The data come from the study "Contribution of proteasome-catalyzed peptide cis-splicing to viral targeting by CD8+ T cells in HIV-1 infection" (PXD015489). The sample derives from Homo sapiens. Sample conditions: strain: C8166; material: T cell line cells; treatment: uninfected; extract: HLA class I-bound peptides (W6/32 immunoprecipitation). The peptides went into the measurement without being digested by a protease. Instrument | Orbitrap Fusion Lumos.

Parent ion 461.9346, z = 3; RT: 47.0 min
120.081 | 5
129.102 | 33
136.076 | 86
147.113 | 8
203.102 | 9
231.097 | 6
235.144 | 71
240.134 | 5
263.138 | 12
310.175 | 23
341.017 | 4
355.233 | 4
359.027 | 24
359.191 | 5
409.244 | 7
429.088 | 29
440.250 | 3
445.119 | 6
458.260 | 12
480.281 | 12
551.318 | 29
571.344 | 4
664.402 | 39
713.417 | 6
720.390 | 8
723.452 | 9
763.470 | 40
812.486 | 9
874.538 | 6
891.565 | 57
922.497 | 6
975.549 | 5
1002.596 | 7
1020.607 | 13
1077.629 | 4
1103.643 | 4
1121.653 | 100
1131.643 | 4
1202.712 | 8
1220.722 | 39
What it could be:
  YVTEKVLAAVYK (0.99)
Modifications: none
Chemical formula: C66H106N14O18
Monoisotopic mass: 1382.7810 Da
Matched intensity: 85%
Cleavages seen: 11 of 11
Order taken from the database: none
Fragment assignments: {"y1": 147.113, "y2": 310.175, "y3": 409.244, "y4": 480.281, "y5": 551.318, "y6": 664.402, "y7": 763.470, "y8": 891.565, "y9": 1020.607, "y10": 1121.653, "y11": 1220.722, "b2": 263.138, "b6": 720.390, "b9": 975.549, "y1-H2O": 129.102, "y8-NH3": 874.538, "y9-H2O": 1002.596, "y10-H2O": 1103.643, "y11-H2O": 1202.712, "a2": 235.144, "int(TE-CO)": 203.102, "int(TE)": 231.097, "int(VLAA)": 355.233, "int(TEK)": 359.191, "int(VTEK)": 458.260, "immonium Y": 136.076}